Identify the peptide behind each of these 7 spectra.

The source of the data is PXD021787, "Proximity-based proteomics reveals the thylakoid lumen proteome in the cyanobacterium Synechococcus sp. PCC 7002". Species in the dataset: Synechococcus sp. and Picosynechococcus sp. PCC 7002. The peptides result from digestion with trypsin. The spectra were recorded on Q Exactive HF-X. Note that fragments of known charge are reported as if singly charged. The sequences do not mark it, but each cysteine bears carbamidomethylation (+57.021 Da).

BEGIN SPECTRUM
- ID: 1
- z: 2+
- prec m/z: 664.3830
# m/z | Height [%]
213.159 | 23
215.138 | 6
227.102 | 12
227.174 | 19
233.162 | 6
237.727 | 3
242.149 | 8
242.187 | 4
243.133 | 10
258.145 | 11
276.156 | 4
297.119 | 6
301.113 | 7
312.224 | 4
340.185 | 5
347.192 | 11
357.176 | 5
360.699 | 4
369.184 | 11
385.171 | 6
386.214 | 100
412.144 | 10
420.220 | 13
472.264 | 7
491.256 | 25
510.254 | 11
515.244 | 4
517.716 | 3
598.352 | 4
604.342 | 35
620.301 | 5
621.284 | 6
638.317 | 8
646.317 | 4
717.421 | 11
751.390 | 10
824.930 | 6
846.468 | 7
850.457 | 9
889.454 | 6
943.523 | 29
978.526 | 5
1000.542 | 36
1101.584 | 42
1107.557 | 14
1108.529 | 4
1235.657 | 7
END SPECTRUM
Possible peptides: {"LLTGPEILAGSTR": "99%"}
Precursor error: +0.6 ppm | Share of listed intensity explained: 41% | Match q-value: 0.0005
Labelled peaks: 420.220 = y4, 491.256 = y5, 604.342 = y6, 717.421 = y7, 846.468 = y8, 943.523 = y9, 472.264 = y9(2+), 1000.542 = y10, 1101.584 = y11, 227.174 = b2, 242.149 = internal-LAG, 340.185 = internal-PEI, 385.171 = internal-TGPE

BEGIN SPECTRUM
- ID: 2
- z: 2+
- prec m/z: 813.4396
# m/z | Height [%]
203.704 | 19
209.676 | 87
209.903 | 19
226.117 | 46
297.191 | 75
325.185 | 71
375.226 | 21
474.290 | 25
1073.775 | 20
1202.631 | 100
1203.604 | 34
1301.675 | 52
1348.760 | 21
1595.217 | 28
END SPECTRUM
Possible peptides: {"AGPVVTDEGNLVVDLK": "90%"}
Precursor error: -1.6 ppm | Share of listed intensity explained: 63% | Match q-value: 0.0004
Labelled peaks: 375.226 = y3, 474.290 = y4, 1202.631 = y11, 1301.675 = y12, 226.117 = b3, 325.185 = b4, 297.191 = a4

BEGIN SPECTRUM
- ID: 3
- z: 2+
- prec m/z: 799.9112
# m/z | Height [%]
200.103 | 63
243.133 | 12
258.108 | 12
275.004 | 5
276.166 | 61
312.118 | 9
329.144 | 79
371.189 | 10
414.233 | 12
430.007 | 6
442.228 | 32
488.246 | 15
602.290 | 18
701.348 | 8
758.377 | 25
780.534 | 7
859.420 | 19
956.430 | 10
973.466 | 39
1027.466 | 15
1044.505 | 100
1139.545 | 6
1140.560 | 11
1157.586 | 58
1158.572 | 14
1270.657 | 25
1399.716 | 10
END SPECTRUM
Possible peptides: {"AQEIIANTGVNPDTR": "99%"}
Precursor error: +1.2 ppm | Share of listed intensity explained: 94% | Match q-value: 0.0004
Labelled peaks: 276.166 = y2, 488.246 = y4, 602.290 = y5, 701.348 = y6, 758.377 = y7, 859.420 = y8, 973.466 = y9, 1044.505 = y10, 1157.586 = y11, 1270.657 = y12, 1399.716 = y13, 200.103 = b2, 329.144 = b3, 442.228 = b4, 956.430 = y9-NH3, 1027.466 = y10-NH3, 1140.560 = y11-NH3, 312.118 = b3-NH3, 414.233 = a4, 243.133 = internal-EI, 258.108 = internal-QE, 371.189 = internal-QEI

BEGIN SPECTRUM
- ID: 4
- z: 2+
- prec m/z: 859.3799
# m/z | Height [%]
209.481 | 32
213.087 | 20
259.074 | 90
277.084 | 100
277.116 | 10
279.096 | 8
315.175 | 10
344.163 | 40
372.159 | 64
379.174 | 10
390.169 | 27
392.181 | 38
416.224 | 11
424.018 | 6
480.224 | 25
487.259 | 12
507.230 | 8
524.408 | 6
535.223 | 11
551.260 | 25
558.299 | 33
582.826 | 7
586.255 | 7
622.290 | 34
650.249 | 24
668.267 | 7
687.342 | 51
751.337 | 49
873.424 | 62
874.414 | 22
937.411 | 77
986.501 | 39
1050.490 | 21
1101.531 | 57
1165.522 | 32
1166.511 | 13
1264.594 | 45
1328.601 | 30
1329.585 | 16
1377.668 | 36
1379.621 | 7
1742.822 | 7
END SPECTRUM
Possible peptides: {"EM(+15.99)IYDLWEAATGM(+15.99)R": "99%"}
Precursor error: -2.0 ppm | Share of listed intensity explained: 85% | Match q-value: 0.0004
Labelled peaks: 379.174 = y3, 480.224 = y4, 551.260 = y5, 622.290 = y6, 751.337 = y7, 937.411 = y8, 1050.490 = y9, 1165.522 = y10, 1328.601 = y11, 277.084 = b2, 390.169 = b3, 668.267 = b5, 315.175 = y3-CH4SO, 416.224 = y4-CH4SO, 487.259 = y5-CH4SO, 558.299 = y6-CH4SO, 687.342 = y7-CH4SO, 873.424 = y8-CH4SO, 986.501 = y9-CH4SO, 1101.531 = y10-CH4SO, 1264.594 = y11-CH4SO, 1377.668 = y12-CH4SO, 213.087 = b2-CH4SO, 259.074 = b2-H2O, 372.159 = b3-H2O, 535.223 = b4-H2O, 650.249 = b5-H2O, 279.096 = internal-YD, 392.181 = internal-IYD

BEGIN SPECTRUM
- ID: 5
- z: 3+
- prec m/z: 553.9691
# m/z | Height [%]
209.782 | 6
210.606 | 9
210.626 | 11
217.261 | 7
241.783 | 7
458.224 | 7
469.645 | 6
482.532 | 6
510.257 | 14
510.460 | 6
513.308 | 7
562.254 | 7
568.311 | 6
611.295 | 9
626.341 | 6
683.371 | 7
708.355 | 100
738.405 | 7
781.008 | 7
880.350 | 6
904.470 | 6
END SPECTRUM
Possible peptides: {"AVKVDKDPVPTSFEK": "90%"}
Precursor error: -1.5 ppm | Share of listed intensity explained: 64% | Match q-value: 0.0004
Labelled peaks: 510.257 = y4, 611.295 = y5, 708.355 = y6, 904.470 = y8, 513.308 = b5, 738.405 = b7-H2O, 458.224 = internal-VDKD, 562.254 = internal-PTSFE

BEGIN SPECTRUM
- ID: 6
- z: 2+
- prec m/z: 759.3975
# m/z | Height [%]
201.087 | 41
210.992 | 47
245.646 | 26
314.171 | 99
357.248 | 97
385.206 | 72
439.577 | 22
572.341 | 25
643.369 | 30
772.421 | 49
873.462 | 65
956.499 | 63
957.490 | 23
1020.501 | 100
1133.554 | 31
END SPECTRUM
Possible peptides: {"ALEAIM(+15.99)TEASQPIK": "98%"}
Precursor error: -0.2 ppm | Share of listed intensity explained: 81% | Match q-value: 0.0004
Labelled peaks: 357.248 = y3, 572.341 = y5, 643.369 = y6, 772.421 = y7, 873.462 = y8, 1020.501 = y9, 314.171 = b3, 385.206 = b4, 956.499 = y9-CH4SO, 201.087 = internal-EA

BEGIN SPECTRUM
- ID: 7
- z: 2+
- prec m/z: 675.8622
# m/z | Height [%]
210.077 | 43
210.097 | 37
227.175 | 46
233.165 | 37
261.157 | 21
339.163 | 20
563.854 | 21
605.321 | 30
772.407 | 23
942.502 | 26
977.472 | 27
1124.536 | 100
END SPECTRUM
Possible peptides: {"LLFGDSITLDEK": "90%"}
Precursor error: +1.5 ppm | Share of listed intensity explained: 60% | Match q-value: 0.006
Labelled peaks: 605.321 = y5, 977.472 = y9, 1124.536 = y10, 227.175 = b2, 233.165 = internal-LF-CO, 261.157 = internal-LF